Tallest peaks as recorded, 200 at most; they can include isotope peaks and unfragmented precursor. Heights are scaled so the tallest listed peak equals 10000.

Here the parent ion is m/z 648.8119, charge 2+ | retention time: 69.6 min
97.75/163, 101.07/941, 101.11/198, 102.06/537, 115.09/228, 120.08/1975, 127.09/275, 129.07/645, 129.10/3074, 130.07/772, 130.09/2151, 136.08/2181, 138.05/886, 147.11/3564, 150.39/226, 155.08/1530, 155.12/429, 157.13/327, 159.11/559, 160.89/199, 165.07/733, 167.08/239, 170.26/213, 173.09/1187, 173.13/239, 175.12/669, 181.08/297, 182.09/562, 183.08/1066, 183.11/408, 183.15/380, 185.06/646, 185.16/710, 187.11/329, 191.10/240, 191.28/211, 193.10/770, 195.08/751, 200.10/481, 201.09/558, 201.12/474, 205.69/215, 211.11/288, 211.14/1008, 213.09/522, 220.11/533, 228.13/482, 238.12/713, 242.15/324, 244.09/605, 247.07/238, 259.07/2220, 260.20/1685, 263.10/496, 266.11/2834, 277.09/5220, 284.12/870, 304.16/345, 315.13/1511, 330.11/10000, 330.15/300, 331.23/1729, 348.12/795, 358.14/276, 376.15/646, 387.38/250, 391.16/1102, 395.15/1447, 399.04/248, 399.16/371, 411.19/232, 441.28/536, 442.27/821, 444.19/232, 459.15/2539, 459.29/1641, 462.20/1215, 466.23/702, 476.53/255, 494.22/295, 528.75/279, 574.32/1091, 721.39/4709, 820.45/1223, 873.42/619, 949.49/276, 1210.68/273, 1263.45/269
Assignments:
101.07  imm(Q)
101.11  imm(K)
102.06  a(1)
120.08  imm(F)
129.10  y(1)-H2O
130.09  y(1)-NH3
147.11  y(1)
173.09  a(2)
183.08  b(2)-H2O
200.10  int(QA)
201.09  b(2)
244.09  int(DQ)
259.07  int(M(ox)E-H2O)
260.20  y(2)
263.10  int(FD)
277.09  int(M(ox)E)
284.12  b(3)-CH4SO
315.13  int(DQA)
330.11  b(3)-H2O
331.23  y(3)
348.12  b(3)
358.14  int(M(ox)EV-H2O)
376.15  int(M(ox)EV)
391.16  int(FDQ)
441.28  y(4)-H2O
442.27  y(4)-NH3
459.15  b(4)-H2O
459.29  y(4)
462.20  int(FDQA)
574.32  y(5)
721.39  y(6)
820.45  y(7)
949.49  y(8)
Top candidate: EAM(ox)EVFDQALK
P(correct): 99%
Lower-ranked matches: none
Modifications: oxidation on M3
Chemical formula: C56H89N13O20S
Theoretical neutral mass: 1295.6068 Da
Precursor mass error: +1.9 ppm
Share of listed intensity explained: 66%
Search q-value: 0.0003
From protein: Small ribosomal subunit protein uS7 (rpsG, A0A0B6A5Y4)
Residues: 57-67
Organism: Priestia megaterium
Precursor neutral mass: 1295.609 Da

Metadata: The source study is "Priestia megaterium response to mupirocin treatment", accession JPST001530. Material from Priestia megaterium NBRC 15308 = ATCC 14581 was analysed. Sample conditions: strain: NBRC 15308 (ATCC 14581). Cleaved with trypsin. Acquired on Q Exactive.